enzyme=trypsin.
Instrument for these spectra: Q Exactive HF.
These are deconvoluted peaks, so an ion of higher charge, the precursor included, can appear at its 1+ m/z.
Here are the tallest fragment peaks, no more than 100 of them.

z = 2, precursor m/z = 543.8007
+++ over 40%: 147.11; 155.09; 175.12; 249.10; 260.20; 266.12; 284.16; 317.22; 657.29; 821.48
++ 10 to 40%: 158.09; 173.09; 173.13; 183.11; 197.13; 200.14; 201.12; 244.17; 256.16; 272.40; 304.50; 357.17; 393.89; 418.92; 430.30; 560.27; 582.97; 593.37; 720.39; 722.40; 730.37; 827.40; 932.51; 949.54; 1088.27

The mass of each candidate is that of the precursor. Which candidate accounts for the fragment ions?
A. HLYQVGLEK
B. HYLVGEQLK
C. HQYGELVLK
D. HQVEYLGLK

Option D. In terms of matched b and y ions, the counts are 2 for A, 4 for B, 6 for C and 11 for D.

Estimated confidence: very strong, 99%
Peaks accounted for:
* 147.11 = y1
* 266.12 = b2
* 260.20 = y2
* 317.22 = y3
* 657.29 = b5
* 821.48 = y7
* 249.10 = b2-NH3
* 827.40 = b7
* 949.54 = y8
* 430.30 = y4
* 932.51 = y8-NH3
* 593.37 = y5
* 357.17 = QVE internal
* 722.40 = y6